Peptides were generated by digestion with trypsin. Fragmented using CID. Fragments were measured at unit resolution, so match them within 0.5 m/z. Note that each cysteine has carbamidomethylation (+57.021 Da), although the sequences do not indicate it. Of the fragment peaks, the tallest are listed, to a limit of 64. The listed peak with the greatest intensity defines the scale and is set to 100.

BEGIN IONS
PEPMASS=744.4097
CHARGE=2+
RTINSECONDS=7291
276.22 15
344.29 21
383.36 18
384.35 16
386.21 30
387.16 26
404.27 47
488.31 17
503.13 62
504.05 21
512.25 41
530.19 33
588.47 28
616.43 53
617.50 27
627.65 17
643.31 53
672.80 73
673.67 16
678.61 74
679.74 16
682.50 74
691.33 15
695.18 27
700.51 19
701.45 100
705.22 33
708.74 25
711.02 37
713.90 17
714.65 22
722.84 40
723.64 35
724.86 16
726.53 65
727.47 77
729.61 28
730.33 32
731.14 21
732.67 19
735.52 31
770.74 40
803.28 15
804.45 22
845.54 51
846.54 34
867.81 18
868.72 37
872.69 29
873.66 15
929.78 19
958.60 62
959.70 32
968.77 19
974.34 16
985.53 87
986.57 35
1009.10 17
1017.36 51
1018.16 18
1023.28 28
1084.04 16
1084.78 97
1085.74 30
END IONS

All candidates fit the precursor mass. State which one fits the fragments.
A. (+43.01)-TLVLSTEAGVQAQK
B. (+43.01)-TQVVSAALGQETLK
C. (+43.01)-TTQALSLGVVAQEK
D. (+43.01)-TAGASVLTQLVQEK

D - (+43.01)-TAGASVLTQLVQEK.

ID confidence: strong
Explained peaks: y2 at 276.22, b4 at 344.29, y3-H2O at 386.21, y3 at 404.27, b6-H2O at 512.25, b6 at 530.19, y5 at 616.43, y5 13C at 617.50, b7 at 643.31, parent-H2O(2+) at 735.52, y7 at 845.54, y7 13C at 846.54, y8 at 958.60, y8 13C at 959.70, b10 at 985.53, b10 13C at 986.57, b11 at 1084.78, b11 13C at 1085.74